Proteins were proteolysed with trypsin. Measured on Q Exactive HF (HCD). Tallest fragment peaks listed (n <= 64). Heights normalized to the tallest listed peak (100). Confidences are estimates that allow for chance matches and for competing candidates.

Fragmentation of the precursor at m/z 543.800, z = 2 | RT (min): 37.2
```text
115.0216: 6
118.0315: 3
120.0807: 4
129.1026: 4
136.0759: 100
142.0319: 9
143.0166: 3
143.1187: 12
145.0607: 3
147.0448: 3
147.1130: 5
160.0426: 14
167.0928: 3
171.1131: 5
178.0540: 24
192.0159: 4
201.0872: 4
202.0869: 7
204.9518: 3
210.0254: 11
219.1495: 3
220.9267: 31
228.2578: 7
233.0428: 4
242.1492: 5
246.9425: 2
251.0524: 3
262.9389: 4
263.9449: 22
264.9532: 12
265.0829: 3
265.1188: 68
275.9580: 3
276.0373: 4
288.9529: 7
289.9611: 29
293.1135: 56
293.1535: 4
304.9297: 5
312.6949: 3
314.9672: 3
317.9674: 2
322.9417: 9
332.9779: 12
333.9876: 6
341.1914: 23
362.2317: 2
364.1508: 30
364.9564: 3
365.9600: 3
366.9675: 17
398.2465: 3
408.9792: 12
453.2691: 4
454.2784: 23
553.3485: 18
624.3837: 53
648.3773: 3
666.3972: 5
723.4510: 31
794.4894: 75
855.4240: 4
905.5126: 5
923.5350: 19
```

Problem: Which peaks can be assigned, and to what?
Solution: 147.11: y1, 341.19: y2, 454.28: y3, 553.35: y4, 624.38: y5, 312.69: y5 2+, 723.45: y6, 362.23: y6 2+, 794.49: y7, 923.54: y8, 293.11: b2, 364.15: b3, 129.10: y1-H2O, 453.27: y8-H2O 2+, 265.12: a2, 143.12: internal AV-CO, 171.11: internal AV, 201.09: internal EA, 242.15: internal AVA, 136.08: imm. Y

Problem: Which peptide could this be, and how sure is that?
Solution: YEAVAVIH(+57.02)K, 90%

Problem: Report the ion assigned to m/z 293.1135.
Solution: m/z 293.1135 represents b2, namely the first 2 residues (YE), charge 1+.

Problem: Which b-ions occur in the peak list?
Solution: b2 and b3.

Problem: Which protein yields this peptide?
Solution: Transferrin (LOC112464593, A0A6J1R3S6, Temnothorax curvispinosus), residues 113 to 121 (not unique: other genes encoding it, 1).